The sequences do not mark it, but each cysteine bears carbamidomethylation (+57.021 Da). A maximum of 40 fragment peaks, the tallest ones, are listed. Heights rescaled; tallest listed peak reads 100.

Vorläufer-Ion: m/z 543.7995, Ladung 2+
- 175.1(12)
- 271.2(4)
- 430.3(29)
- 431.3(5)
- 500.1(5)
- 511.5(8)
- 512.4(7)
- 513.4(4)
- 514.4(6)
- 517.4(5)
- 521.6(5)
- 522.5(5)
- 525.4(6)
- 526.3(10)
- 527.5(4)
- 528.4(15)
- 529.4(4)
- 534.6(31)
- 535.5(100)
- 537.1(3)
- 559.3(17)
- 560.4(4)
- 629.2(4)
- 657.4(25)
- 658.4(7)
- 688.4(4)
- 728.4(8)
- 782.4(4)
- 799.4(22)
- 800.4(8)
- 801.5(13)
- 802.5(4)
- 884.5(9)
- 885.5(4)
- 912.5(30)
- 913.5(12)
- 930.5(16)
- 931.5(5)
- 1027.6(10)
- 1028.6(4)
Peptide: RELEEAALR
Reliability: 99%
Runners-up: nothing close
Modified residues: none | Molecular formula: C45H79N15O16 | Calculated monoisotopic mass: 1085.5829 Da | Mass error: +1.4 ppm | Explained intensity: 58% | Bonds covered: 8 of 8 | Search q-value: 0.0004
Interpreted peaks: precursor-H2O++ = 534.6, b_8 = 912.5, y_4 = 430.3, b_5 = 657.4, b_7 = 799.4, y_5 = 559.3, y_8 = 930.5, b_4 = 528.4, y_7 = 801.5, y_1 = 175.1, a_8 = 884.5, b_7 13C = 800.4, b_6 = 728.4, b_5 13C = 658.4, y_8 13C = 931.5, y_4 13C = 431.3, b_4 13C = 529.4, a_5 = 629.2, b_7-NH3 = 782.4, y_7 13C = 802.5, y_6 = 688.4, y_5 13C = 560.4

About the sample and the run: Sample details: run type: standard; material: synthetic tryptic peptide pool. MS/MS on Orbitrap Fusion ETD, fragmentation by CID. Expect fragment mass errors of up to 0.5 m/z. These are synthetic peptides, not a digest.